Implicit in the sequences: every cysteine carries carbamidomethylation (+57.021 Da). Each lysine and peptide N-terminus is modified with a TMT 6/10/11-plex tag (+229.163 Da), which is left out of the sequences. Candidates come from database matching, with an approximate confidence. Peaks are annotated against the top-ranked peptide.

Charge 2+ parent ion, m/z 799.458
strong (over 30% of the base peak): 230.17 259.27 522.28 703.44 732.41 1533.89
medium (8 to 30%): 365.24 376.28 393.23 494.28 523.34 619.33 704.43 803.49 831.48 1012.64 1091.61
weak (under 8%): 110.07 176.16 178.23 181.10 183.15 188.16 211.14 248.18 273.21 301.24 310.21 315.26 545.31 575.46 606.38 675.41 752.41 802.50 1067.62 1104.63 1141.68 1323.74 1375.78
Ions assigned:
703.44 y4-CH4SO+
230.17 cleaved tag
522.28 b2+
732.41 b4+
831.48 b5+
393.23 b1+
803.49 a5+
494.28 a2+
1012.64 y7-CH4SO+
365.24 a1+
619.33 b3+
376.28 y1+
523.34 y2+
802.50 y5-CH4SO+
606.38 y3-CH4SO+
310.21 int. PLV
1141.68 y8-CH4SO+
Plausible peptides:
- YEPLVPM[Oxidation]FK - confident, 99%
PTMs: oxidation on M7; Elemental formula: C71[13C]8H122N12[15N]2O18S; Intensity explained: 61%; Cleavages seen: 7 of 8; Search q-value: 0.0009; Species: Bacillus subtilis; Observed mass: 1596.901 Da; Order taken from the database: P6-M7

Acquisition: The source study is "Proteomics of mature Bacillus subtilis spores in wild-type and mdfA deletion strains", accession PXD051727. Species of origin: Bacillus subtilis PY79. Experimental condition: strain: PY79; material: mature spores; extract: high pH reversed-phase peptide fraction; fraction: 5. Digestion: trypsin. The experiment used Orbitrap Fusion as its mass spectrometer.